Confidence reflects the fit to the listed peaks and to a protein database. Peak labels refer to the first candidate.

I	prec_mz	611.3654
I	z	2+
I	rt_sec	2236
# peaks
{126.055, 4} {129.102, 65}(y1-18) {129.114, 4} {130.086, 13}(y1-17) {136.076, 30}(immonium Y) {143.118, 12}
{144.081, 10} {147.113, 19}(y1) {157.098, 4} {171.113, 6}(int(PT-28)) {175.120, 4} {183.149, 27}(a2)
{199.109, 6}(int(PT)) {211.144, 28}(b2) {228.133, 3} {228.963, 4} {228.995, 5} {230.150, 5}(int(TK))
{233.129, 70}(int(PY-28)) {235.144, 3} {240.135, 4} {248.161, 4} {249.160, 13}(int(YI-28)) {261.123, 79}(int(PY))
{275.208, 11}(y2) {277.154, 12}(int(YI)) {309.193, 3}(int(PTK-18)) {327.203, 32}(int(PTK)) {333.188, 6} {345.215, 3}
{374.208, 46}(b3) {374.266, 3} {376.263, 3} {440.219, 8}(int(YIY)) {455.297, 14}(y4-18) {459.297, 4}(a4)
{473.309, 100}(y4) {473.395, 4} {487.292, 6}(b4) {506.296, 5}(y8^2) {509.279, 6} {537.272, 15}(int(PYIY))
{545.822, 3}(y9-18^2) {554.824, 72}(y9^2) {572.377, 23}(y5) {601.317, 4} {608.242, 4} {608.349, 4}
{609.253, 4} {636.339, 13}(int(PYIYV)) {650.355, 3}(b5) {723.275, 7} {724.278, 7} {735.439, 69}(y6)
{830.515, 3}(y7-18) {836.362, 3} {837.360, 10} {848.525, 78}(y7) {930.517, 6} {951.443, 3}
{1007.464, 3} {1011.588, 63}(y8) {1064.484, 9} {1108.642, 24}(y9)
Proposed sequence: IPYIYVPTKK (confident, 99%)
Formula: C61H96N12O14
Calculated mass: 1220.7169 Da
Mass error: -0.5 ppm
Intensity explained: 87%
Bonds covered: 8 of 9
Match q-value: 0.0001

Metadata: The sample: organism: Metallosphaera javensis; material: whole cells; treatment: none (host monoculture). The protease used was trypsin. Spectra were acquired by HCD fragmentation; the instrument was Orbitrap Exploris 480.